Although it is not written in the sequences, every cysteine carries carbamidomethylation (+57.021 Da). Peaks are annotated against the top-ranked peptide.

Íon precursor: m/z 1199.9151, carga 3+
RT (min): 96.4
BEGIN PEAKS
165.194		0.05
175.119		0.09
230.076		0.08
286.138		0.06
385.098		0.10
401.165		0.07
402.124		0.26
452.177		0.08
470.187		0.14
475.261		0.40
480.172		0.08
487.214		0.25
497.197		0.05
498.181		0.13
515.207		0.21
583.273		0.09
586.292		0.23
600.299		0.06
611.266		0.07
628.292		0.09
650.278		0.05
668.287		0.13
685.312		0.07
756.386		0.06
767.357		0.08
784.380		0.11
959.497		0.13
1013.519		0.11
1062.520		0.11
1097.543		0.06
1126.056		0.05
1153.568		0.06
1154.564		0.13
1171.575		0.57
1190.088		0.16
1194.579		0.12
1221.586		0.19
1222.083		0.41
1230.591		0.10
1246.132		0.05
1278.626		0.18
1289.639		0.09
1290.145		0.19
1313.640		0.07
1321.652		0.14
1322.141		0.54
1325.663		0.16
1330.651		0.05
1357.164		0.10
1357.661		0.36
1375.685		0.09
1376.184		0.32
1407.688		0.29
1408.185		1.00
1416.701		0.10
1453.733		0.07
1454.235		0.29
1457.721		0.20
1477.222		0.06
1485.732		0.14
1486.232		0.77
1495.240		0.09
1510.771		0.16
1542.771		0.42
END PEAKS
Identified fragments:
175.119 y1 +R
475.261 y4 +TAQ
959.497 y8
1171.575 y10 +PD
586.292 y10 2+
1013.519 y18 2+
1097.543 y20 2+ +AN[-17.0265]
1221.586 y22 2+ +TM[+15.9949]
1321.652 y24 2+ +SI
1357.164 y25 2+ +A
1407.688 y26 2+ +T
1485.732 y28 2+ +GV
230.076 b2 +ND
402.124 b4 +DG
515.207 b5 +L
628.292 b6 +L
685.312 b7 +G
784.380 b8 +V
1153.568 y10-H2O
1289.639 y24-CH4SO 2+
1375.685 y26-CH4SO 2+
1453.733 y28-CH4SO 2+
1477.222 y28-NH3 2+
385.098 b4-NH3
497.197 b5-H2O
498.181 b5-NH3
611.266 b6-NH3
668.287 b7-NH3
767.357 b8-NH3
487.214 a5
600.299 a6
756.386 a8
286.138 DGL internal
401.165 DDGL internal
1222.083 y22 2+ 13C
1290.145 y24-CH4SO 2+ 13C
Rank 1: NDDGLLGVTASITM[+15.9949]AN[-17.0265]GIQLQVTDPDRNVDTAQR
Posterior probability: 35%
Also possible: other [65%]
Observed mass: 3596.723 Da

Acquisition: The sample was obtained from Nitrososphaera viennensis EN76. Conditions of this sample: strain: EN76; material: membrane protein complex (ammonia monooxygenase band); treatment: DSSO cross-linking; medium: freshwater medium with ammonium chloride and pyruvate, continuous culture; extract: DDM membrane extract, BN-PAGE band 7. Proteins were cut into peptides with trypsin. The instrument was Q Exactive HF, and the fragmentation method was HCD.